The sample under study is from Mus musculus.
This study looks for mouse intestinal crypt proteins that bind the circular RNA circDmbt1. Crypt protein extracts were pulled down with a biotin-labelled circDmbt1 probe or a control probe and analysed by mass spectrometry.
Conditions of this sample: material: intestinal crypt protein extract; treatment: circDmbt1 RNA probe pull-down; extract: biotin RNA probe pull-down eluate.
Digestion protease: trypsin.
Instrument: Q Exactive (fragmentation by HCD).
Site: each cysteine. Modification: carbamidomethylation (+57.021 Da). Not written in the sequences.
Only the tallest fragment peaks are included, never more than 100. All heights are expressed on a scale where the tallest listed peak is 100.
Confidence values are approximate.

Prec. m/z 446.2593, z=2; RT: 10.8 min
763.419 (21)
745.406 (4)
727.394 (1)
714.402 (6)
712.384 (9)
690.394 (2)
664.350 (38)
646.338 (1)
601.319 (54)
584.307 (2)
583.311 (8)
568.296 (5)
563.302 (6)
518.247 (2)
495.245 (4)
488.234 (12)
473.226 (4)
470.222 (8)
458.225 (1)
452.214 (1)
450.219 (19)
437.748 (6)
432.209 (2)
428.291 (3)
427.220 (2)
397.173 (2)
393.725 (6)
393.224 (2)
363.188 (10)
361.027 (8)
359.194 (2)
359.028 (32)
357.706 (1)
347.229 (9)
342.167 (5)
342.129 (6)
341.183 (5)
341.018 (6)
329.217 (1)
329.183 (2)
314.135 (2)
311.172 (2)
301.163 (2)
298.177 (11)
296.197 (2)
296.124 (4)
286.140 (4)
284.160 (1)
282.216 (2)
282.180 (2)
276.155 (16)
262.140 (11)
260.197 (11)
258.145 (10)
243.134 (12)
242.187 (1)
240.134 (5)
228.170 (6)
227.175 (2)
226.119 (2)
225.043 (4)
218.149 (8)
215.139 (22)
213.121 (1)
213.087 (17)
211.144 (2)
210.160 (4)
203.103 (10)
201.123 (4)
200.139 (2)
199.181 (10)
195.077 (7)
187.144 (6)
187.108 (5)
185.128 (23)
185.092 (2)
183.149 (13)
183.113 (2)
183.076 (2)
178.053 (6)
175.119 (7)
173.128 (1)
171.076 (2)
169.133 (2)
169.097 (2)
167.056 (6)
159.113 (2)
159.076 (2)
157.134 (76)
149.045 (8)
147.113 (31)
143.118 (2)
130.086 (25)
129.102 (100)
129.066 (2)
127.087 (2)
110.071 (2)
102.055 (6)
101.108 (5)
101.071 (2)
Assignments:
| m/z | ion |
|---|---|
| 147.113 | y1 |
| 262.140 | y2 |
| 363.188 | y3 |
| 450.219 | y4 |
| 563.302 | y5 |
| 664.350 | y6 |
| 763.419 | y7 |
| 228.170 | b2 |
| 329.217 | b3 |
| 745.406 | b7 |
| 129.102 | y1-H2O |
| 130.086 | y1-NH3 |
| 432.209 | y4-H2O |
| 646.338 | y6-H2O |
| 210.160 | b2-H2O |
| 211.144 | b2-NH3 |
| 727.394 | b7-H2O |
| 101.108 | a1 |
| 437.748 | parent-NH3^2+ |
Rank 1: KVTLSTDK
Posterior probability: 0.99
Modified residues: none; Molecular formula: C38H70N10O14; Calculated monoisotopic mass: 890.5073 Da; Error: -3.6 ppm; Backbone bonds with an ion: 7 of 7; Stretches of unproven order: none